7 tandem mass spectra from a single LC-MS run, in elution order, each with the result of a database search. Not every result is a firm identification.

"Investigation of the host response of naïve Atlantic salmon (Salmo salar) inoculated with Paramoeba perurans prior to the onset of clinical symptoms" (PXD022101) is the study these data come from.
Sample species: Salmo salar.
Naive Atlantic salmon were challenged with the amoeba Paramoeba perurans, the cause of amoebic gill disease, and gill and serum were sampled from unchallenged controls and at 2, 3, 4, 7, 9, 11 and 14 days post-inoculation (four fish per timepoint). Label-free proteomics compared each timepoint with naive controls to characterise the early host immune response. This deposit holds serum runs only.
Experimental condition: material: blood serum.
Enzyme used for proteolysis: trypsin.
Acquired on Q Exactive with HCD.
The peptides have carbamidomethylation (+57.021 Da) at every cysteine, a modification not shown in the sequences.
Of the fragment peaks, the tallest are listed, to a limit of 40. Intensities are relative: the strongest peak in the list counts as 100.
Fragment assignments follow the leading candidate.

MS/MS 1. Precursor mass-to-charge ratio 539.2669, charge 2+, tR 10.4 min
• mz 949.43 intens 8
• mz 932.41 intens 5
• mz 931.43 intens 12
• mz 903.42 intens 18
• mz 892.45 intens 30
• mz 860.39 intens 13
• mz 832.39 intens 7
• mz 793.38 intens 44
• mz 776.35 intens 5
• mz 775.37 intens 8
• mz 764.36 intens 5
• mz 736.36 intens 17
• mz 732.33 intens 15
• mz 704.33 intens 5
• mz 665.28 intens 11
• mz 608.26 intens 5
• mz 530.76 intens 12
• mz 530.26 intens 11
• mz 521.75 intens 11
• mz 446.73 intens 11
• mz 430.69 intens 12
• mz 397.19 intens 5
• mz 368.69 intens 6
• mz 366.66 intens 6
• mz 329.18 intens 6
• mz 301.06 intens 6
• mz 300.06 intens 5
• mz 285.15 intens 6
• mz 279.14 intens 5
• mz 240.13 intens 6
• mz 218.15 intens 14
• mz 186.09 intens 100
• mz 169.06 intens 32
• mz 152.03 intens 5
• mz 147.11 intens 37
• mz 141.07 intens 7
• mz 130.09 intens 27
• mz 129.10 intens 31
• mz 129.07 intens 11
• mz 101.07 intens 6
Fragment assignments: 101.07 is imm. Q, 129.10 is y1-18, 130.09 is y1-17, 147.11 is y1, 169.06 is b2-17, 186.09 is b2, 218.15 is y2, 240.13 is internal PAA, 285.15 is b3, 329.18 is y3-17, 368.69 is y7^2, 397.19 is y8^2, 446.73 is y9^2, 530.26 is precursor-18^2, 530.76 is precursor-17^2, 704.33 is a8, 732.33 is b8, 736.36 is y7, 775.37 is y8-18, 776.35 is y8-17, 793.38 is y8, 832.39 is a9, 860.39 is b9, 892.45 is y9, 903.42 is a10, 931.43 is b10
Top hit: GQVGPAAEQAK, carrying a sodium ion in place of a proton (+21.982 Da) at an undetermined site
Confidence: highly likely

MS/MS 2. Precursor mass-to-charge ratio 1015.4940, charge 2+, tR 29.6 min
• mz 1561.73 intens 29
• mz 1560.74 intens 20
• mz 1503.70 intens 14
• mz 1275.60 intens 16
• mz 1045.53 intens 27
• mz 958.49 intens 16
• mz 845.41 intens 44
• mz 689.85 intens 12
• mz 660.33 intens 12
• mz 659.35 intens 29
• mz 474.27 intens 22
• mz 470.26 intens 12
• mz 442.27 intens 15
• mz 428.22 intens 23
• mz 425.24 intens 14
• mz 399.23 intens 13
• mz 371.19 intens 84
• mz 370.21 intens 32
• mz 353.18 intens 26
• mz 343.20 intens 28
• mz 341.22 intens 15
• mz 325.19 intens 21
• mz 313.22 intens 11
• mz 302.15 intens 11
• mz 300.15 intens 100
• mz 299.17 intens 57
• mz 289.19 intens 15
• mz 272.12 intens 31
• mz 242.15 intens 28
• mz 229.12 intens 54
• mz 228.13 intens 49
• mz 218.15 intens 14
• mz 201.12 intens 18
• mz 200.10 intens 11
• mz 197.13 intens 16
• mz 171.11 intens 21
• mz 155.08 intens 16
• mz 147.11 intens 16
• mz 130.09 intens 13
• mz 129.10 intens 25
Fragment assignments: 129.10 is y1-18, 130.09 is y1-17, 147.11 is y1, 155.08 is internal GP, 171.11 is internal AV, 200.10 is internal QA, 201.12 is a2, 218.15 is y2, 228.13 is internal AVG, 229.12 is b2, 242.15 is internal AAV, 272.12 is internal Q(deam)AA, 289.19 is y3, 299.17 is internal AAVG, 300.15 is b3, 325.19 is internal AVGP, 343.20 is a4, 353.18 is b4-18, 371.19 is b4, 442.27 is a5, 470.26 is b5, 474.27 is y5, 659.35 is y7, 845.41 is y9, 958.49 is y10, 1045.53 is y11, 1275.60 is y13, 1503.70 is y15, 1560.74 is y16, 1561.73 is y16 iso1
Top hit: VQ(deam)AAVGPMTESLGEGQGQAAK
Confidence: highly likely
Error: -2.5 ppm; Bond coverage: 14 of 20; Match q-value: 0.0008; Order taken from the database: V1-Q2, P7-M8, T9-E10, G13-E14, G15-Q16, G17-Q18

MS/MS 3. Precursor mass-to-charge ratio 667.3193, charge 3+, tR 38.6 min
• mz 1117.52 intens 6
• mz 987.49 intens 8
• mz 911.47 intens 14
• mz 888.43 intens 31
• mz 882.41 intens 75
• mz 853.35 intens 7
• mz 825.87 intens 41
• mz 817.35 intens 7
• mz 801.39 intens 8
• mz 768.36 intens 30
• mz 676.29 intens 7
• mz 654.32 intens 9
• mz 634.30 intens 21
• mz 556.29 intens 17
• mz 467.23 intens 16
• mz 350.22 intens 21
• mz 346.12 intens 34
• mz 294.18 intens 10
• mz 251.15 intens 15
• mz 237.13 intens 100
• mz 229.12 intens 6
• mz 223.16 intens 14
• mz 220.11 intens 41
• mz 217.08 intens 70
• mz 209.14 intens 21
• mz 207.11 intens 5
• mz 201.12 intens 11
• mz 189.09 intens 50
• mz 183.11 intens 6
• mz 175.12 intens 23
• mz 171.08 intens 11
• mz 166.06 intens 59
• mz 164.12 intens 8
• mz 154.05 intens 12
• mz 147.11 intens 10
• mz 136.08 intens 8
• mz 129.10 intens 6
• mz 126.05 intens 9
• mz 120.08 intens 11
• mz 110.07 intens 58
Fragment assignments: 110.07 is imm. H, 120.08 is imm. F, 136.08 is imm. Y, 171.08 is internal TS-18, 175.12 is y1, 189.09 is internal TS, 201.12 is internal LD-28, 209.14 is a2, 223.16 is internal HL-28, 229.12 is internal LD, 237.13 is b2, 251.15 is internal HL, 350.22 is b3, 556.29 is y4, 634.30 is y17^3, 676.29 is y12^2, 768.36 is y14^2, 817.35 is y15-17^2, 825.87 is y15^2, 882.41 is y16^2, 911.47 is y8
Top hit: VHLDAITSDDAGNIYAFR + a sodium ion in place of a proton (+21.982 Da) (site open)
Confidence: about even

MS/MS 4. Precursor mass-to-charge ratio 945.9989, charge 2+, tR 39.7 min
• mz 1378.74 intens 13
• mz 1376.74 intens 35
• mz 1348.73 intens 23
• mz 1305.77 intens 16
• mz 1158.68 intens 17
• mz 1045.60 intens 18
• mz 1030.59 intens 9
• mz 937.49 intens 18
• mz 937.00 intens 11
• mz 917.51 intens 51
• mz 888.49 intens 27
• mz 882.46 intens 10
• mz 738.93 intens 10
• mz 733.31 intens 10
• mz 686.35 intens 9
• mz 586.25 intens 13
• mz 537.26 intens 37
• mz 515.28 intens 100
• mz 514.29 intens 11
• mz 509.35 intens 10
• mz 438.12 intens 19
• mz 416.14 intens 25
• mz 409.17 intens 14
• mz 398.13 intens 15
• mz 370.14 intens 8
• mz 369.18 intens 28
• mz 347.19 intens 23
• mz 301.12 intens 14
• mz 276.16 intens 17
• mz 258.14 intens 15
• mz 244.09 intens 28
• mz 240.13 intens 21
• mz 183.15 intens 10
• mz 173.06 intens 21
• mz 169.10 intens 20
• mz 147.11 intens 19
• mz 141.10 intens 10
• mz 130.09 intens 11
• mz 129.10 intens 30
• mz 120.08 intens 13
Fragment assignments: no ion series assigned
Top hit: unidentified

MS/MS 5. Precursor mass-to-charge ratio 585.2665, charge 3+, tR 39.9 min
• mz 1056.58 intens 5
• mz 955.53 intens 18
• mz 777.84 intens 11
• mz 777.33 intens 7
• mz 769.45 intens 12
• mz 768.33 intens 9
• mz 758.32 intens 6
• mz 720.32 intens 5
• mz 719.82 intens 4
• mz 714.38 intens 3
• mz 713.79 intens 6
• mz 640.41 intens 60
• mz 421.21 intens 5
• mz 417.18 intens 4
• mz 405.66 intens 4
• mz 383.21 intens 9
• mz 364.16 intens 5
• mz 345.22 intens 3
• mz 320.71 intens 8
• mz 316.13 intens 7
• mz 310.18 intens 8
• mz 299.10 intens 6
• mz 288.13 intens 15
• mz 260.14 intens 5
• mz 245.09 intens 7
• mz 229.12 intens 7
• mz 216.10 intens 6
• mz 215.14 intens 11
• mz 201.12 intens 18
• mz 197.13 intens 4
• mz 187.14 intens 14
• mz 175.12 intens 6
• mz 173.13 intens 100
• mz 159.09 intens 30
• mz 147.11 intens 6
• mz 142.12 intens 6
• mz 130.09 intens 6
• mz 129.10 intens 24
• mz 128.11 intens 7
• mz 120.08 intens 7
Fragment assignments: 120.08 is imm. F, 129.10 is y1-18, 130.09 is y1-17, 147.11 is y1, 173.13 is a2, 201.12 is b2, 310.18 is y2, 421.21 is y3-18, 714.38 is y5, 719.82 is y11^2, 720.32 is y11^2 iso1, 768.33 is y12-18^2, 777.33 is y12^2
Top hit: SIDLLDDTEFKEYK, carrying a calcium ion in place of two protons (+37.947 Da) at an undetermined site
Confidence: about even

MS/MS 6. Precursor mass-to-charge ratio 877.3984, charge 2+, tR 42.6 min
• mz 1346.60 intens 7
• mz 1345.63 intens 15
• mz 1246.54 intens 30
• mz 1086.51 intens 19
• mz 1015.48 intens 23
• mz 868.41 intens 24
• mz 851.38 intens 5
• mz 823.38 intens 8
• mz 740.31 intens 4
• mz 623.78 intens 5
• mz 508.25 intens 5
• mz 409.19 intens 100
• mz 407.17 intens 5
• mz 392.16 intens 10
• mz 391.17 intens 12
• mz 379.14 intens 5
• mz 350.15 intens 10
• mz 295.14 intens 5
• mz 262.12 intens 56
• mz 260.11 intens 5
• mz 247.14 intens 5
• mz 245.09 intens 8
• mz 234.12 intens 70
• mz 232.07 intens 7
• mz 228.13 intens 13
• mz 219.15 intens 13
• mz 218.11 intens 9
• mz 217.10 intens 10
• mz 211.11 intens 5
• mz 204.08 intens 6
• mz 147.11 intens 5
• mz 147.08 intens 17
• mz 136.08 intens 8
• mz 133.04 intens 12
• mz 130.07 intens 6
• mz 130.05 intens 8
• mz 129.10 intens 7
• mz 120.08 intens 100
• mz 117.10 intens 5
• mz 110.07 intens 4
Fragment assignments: 120.08 is imm. F, 133.04 is imm. C(cam), 204.08 is internal CA-28, 219.15 is internal FV-28, 232.07 is internal CA, 234.12 is a2, 245.09 is b2-17, 247.14 is internal FV, 260.11 is internal VC, 262.12 is b2, 295.14 is internal FF, 379.14 is internal CAF, 391.17 is b3-18, 392.16 is b3-17, 407.17 is internal FVC, 409.19 is b3, 508.25 is b4, 623.78 is y11^2, 740.31 is y7, 851.38 is y8-17, 868.41 is y8, 1015.48 is y9, 1086.51 is y10, 1246.54 is y11
Top hit: NFFVCAFKPD(-h2o)GGCPR
Confidence: more likely than not

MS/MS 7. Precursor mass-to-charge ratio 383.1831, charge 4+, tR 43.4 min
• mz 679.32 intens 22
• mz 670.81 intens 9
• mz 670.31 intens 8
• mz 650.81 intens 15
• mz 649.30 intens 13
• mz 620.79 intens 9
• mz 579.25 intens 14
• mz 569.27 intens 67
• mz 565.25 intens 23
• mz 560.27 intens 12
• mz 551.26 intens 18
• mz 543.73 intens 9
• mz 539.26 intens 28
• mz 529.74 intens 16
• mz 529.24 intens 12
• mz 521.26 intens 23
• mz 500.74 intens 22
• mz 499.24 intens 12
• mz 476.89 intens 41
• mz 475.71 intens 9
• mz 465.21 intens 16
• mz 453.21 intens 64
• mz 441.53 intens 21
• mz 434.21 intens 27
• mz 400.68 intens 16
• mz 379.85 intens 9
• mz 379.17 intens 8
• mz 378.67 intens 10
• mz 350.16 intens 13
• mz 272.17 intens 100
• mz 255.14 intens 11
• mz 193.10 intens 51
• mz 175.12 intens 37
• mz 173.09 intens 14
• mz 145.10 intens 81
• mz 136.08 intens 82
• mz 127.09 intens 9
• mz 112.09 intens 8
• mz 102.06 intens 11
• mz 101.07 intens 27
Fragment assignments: 112.09 is imm. R-17, 136.08 is imm. Y, 145.10 is a2, 173.09 is b2, 175.12 is y1, 255.14 is y2-17, 272.17 is y2, 475.71 is y8-17^2, 560.27 is y10-18^2, 569.27 is y10^2, 650.81 is y11^2, 670.31 is y12-18^2, 670.81 is y12-17^2, 679.32 is y12^2
Top hit: TAGYGINILGMEPR, carrying a calcium ion in place of two protons (+37.947 Da) at an undetermined site
Confidence: about even